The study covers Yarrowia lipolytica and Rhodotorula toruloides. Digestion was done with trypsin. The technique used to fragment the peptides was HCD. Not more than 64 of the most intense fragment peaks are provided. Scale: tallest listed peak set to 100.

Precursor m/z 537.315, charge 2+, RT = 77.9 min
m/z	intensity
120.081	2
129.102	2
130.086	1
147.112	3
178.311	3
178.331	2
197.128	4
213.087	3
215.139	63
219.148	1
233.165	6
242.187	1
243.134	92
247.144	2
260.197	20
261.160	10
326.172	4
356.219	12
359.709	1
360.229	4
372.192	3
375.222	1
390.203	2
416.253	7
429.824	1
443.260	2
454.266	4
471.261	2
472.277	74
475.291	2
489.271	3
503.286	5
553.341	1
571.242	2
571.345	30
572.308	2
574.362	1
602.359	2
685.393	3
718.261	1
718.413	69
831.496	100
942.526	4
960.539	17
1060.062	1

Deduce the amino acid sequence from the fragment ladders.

The precursor is at m/z 537.315, its charge is 2+, and its neutral mass is 1072.615 Da.

The y-ion series, read from the C-terminus, with a start of 19.018 (water plus a proton):
y1 147.112: +128.094 = K
y2 260.197: +113.085 = L/I
y3 375.222: +115.025 = D
y4 472.277: +97.055 = P
y5 571.345: +99.068 = V
y6 718.413: +147.068 = F
y7 831.496: +113.083 = L/I
y8 960.539: +129.043 = E
Mass difference, last y ion to MH+: 113.08 = L/I

The b ladder begins at 1.007 (a proton) and is read from the N-terminus:
b2 243.134: +242.127 = a gap that fits E + L/I, or K + N (order open)
b3 356.219: +113.085 = L/I
b4 503.286: +147.067 = F
b5 602.359: +99.073 = V

The spectrum matches LEIFVPDLK, whose calculated mass is 1072.617 Da. These steps cannot tell L from I.

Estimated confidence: 99%
Peak annotations:
y1: 147.112
y2: 260.197
y3: 375.222
y4: 472.277
y5: 571.345
y6: 718.413
y6^2+: 359.709
y7: 831.496
y7^2+: 416.253
y8: 960.539
b2: 243.134
b3: 356.219
b4: 503.286
b5: 602.359
y1-H2O: 129.102
y1-NH3: 130.086
y2-H2O: 242.187
y4-H2O: 454.266
y8-H2O: 942.526
a2: 215.139
a4: 475.291
a5: 574.362
internal-VP: 197.128
internal-PD: 213.087
internal-FV-CO: 219.148
internal-IF-CO: 233.165
internal-FV: 247.144
internal-IF: 261.160
internal-PDL: 326.172
internal-IFV: 360.229
internal-EIF-H2O: 372.192
internal-EIF: 390.203
internal-EIFV: 489.271
imm(F): 120.081